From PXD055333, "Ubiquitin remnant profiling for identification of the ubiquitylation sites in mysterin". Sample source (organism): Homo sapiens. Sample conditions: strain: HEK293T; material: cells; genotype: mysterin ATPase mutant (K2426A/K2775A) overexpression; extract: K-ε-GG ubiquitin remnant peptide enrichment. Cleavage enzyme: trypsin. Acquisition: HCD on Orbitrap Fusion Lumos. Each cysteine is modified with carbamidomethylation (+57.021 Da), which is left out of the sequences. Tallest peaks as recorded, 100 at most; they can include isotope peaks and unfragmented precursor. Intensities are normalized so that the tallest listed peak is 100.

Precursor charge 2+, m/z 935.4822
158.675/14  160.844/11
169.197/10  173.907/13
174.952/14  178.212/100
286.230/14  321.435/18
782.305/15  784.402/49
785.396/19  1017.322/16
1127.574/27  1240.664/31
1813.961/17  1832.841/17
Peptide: NCK[GG]ILLTEPPMNPTK (60%)
Peak annotations: 784.40 = y7; 1240.66 = y11; 1127.57 = y10